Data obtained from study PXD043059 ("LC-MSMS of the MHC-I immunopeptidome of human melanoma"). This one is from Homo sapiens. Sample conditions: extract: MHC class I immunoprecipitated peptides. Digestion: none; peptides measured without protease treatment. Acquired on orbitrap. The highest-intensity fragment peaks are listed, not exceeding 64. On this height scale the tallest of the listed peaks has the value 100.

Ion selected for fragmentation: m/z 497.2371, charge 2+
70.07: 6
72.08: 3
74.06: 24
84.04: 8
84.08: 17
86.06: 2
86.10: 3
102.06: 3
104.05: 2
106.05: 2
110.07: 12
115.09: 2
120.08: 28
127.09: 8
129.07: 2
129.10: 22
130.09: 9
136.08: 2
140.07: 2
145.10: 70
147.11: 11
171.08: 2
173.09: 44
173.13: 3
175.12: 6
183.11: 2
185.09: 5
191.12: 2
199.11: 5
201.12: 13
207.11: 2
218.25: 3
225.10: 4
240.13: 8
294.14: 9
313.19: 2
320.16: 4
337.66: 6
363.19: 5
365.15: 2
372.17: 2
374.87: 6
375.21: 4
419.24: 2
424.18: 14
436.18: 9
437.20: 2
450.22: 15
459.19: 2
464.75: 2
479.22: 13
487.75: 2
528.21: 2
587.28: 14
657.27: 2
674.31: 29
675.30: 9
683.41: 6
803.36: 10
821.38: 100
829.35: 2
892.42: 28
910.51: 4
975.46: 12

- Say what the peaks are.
  147.11 is y1 +K, 363.19 is y3 +SE, 450.22 is y4 +S, 587.28 is y5 +H, 294.14 is y5++, 674.31 is y6 +S, 337.66 is y6++, 821.38 is y7 +F, 892.42 is y8 +A, 173.09 is b2 +TA, 320.16 is b3 +F, 129.10 is y1-H2O, 130.09 is y1-NH3, 803.36 is y7-H2O, 829.35 is b8-H2O, 74.06 is a1, 145.10 is a2, 225.10 is internal SH, 372.17 is internal FSH, 84.04 is imm E-H2O, 84.08 is imm K-NH3, 102.06 is imm E, 110.07 is imm H, 120.08 is imm F

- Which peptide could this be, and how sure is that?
  TAFSHSSEK
Confidence in the match: very strong

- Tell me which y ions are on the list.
  y1, y3, y4, y5, y6, y7 and y8.

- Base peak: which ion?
  m/z 821.38 is identified as y7, representing the last 7 residues (FSHSSEK), charge 1+.